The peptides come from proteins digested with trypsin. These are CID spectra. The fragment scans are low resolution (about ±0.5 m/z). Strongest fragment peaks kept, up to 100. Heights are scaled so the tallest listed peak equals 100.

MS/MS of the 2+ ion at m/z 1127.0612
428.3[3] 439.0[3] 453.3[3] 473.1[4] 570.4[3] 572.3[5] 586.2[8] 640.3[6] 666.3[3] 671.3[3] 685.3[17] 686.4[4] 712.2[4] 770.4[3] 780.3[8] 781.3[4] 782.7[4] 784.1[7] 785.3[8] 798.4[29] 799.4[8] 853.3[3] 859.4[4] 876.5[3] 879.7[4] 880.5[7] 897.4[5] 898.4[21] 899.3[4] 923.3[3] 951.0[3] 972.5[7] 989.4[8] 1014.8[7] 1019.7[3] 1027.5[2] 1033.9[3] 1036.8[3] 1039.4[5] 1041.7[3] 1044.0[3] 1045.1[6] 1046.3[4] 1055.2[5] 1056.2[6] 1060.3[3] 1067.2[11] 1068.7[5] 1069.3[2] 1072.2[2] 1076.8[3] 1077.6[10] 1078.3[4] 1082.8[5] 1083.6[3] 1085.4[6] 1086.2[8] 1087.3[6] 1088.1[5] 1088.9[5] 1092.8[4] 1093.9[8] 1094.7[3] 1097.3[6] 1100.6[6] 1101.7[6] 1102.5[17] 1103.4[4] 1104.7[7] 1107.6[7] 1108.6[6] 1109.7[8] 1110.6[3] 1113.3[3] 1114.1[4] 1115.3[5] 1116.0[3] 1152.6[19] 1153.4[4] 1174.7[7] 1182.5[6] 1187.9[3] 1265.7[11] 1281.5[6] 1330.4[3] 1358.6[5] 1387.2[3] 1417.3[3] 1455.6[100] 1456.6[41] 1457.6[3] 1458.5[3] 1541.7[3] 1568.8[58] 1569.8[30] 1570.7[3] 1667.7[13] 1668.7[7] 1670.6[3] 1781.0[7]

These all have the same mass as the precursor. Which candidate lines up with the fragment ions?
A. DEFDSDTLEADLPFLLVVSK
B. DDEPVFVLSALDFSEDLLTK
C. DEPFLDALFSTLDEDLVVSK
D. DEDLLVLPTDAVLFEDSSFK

D. b and y ions matched: 4 for A, 3 for B, 1 for C and 18 for D.

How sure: very strong
Ion assignments:
473.1 b4
586.2 b5
685.3 b6
686.4 b6 isotope
712.2 y6
770.4 a7
780.3 b7-H2O
781.3 b7-H2O isotope
798.4 b7
799.4 b7 isotope
859.4 y7
972.5 y8
1182.5 b11
1358.6 y12
1455.6 y13
1456.6 y13 isotope
1541.7 b14
1568.8 y14
1569.8 y14 isotope
1667.7 y15
1668.7 y15 isotope
1781.0 y16